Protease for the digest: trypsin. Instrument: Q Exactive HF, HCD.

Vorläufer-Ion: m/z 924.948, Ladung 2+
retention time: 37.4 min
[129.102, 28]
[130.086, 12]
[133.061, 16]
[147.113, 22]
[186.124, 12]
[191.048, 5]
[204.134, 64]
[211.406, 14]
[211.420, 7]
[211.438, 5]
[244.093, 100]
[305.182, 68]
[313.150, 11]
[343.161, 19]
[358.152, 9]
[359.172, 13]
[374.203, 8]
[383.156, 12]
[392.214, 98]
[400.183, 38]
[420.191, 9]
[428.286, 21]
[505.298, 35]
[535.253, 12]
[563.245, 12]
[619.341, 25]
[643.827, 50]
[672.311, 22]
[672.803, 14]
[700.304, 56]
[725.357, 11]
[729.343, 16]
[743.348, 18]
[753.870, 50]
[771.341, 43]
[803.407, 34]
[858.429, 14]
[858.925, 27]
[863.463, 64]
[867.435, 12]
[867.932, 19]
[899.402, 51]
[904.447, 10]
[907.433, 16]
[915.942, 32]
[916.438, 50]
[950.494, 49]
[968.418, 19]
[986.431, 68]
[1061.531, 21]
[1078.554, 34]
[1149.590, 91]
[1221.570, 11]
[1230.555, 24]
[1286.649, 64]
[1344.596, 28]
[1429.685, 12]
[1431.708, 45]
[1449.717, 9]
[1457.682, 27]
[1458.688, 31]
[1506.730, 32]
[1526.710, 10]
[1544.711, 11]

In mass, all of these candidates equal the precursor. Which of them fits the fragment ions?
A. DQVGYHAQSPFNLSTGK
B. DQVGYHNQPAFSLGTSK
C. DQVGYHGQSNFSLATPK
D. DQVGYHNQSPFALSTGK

Answer: A, DQVGYHAQSPFNLSTGK. Totals of matched b and y ions: 32 for A, 21 for B, 15 for C and 24 for D.

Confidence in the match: almost certain
Ion assignments:
244.093 → b2
392.214 → y4
1149.590 → y11
305.182 → y3
986.431 → b9
863.463 → y8
204.134 → y2
1286.649 → y12
700.304 → b6
899.402 → b8
753.870 → y14++
916.438 → precursor-NH3++
643.827 → y12++
950.494 → y9
1431.708 → y13-H2O
771.341 → b7
400.183 → b4
505.298 → y5
803.407 → y15++
1078.554 → y10
1506.730 → y14
915.942 → precursor-H2O++
1458.688 → b13 M+1
129.102 → y1-H2O
1344.596 → b12
858.925 → y16-NH3++
1457.682 → b13
619.341 → y6
1230.555 → b11
147.113 → y1
672.311 → a6
1061.531 → y10-NH3
968.418 → b9-H2O
867.932 → y16++ M+1
343.161 → b3
743.348 → a7
729.343 → b13++
672.803 → b12++
858.429 → y16-H2O++
359.172 → PFN internal
130.086 → y1-NH3
383.156 → b4-NH3
535.253 → a5
563.245 → b5
186.124 → y2-H2O
1429.685 → a13
867.435 → y16++
313.150 → QSP internal
725.357 → y13++
1544.711 → b14
1526.710 → b14-H2O
1449.717 → y13
358.152 → GYH internal
374.203 → y4-H2O